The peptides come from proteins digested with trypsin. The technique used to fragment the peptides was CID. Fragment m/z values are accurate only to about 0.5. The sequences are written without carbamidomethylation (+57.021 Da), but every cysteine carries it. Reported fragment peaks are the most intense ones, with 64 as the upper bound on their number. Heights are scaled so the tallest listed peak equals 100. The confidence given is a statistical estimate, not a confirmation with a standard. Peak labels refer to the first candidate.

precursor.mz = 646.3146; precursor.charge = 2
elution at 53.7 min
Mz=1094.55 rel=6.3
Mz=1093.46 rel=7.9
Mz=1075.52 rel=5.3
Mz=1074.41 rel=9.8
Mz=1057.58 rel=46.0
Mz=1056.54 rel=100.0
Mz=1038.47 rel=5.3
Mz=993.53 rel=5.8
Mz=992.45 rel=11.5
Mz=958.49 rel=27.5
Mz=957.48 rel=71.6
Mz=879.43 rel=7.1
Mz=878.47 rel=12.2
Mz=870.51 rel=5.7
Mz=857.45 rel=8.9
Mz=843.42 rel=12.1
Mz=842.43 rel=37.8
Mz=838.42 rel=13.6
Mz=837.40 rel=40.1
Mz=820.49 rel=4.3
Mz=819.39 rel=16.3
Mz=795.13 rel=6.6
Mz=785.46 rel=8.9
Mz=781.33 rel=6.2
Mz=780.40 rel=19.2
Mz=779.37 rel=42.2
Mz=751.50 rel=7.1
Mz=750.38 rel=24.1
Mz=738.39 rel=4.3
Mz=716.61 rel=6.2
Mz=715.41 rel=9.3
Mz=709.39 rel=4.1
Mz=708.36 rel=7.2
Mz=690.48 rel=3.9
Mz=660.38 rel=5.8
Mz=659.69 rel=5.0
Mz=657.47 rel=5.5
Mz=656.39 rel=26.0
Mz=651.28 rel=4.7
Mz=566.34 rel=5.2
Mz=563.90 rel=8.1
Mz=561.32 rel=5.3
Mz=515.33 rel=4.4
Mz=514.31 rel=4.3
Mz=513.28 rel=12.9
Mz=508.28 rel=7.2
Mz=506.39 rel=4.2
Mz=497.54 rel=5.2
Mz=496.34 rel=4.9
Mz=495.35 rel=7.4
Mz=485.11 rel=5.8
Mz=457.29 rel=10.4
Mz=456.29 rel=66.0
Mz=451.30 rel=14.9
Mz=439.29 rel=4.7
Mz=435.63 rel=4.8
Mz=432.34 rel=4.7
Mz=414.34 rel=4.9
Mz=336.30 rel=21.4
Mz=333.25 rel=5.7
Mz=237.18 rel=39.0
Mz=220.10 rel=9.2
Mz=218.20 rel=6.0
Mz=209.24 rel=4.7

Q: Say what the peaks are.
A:
y2 +AK	218.20
y3 +D	333.25
y4 +V	432.34
y5 +E	561.32
y6 +M[Oxidation]	708.36
y7 +A	779.37
y8 +V	878.47
y9 +N	992.45
y10 +T	1093.46
b5	513.28
b10	1074.41
b5-H2O	495.35
b6-H2O	566.34
b8-H2O	842.43
b10-H2O	1056.54
b5 M+1	514.31
y6 M+1	709.39
y7 M+1	780.40
b8-H2O M+1	843.42
y8 M+1	879.43
y9 M+1	993.53
b10-H2O M+1	1057.58
y10 M+1	1094.55

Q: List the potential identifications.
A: TPTNVAM[Oxidation]EVDAK
Match probability: 99%

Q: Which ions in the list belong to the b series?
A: b5 and b10.

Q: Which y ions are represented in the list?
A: y2, y3, y4, y5, y6, y7, y8, y9 and y10.

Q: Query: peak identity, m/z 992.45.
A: The ion at m/z 992.45 is y9, corresponding to the last 9 residues (NVAMEVDAK), charge 1+.

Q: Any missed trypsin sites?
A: Missed sites: 0.